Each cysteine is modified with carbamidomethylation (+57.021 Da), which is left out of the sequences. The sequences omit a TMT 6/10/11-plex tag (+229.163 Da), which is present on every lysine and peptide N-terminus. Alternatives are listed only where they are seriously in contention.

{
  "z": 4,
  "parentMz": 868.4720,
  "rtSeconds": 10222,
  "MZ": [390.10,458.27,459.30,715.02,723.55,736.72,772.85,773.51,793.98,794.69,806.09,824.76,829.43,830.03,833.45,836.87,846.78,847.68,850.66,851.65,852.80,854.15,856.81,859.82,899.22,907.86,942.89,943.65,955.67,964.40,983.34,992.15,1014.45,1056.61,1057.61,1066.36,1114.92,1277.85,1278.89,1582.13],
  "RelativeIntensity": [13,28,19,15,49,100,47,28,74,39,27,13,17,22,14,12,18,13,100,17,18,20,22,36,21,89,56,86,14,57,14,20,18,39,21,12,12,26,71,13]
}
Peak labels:
846.78: y3 +IKK
736.72: y10++
793.98: y11++ +D
850.66: y12++ +L
907.86: y13++ +N
964.40: y14++ +L
806.09: y18+++
1056.61: b6
723.55: b9++ +PYE
847.68: y3 iso1
1057.61: b6 iso1
Leading candidate: EYQEYNPYEVLNLDPGATVAEIKK
Posterior probability: 0.90
Other contenders: nothing close
Modified residues: only the fixed ones
Formula: C150[13C]12H251N32[15N]3O48
Monoisotopic mass: 3469.8589 Da
Error: -0.0 ppm
From protein: Translocation protein SEC63 homolog (Sec63, Q8VHE0)
Protein positions: 99-122
Protein's organism: Mus musculus
Residues the ladder does not order: E1-N6, P7-E9, P15-E21, I22-K24

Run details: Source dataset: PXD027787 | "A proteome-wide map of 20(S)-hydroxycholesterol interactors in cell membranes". The origin of the sample is Mus musculus. The sample: strain: NIH3T3; material: cell lysate; extract: biotinylated 20(S)-hydroxycholesterol probe pulldown; method: TMT10plex labelling, real-time search. Proteins were cut into peptides with trypsin. Fragmentation by CID. Fragment m/z values are accurate only to about 0.5.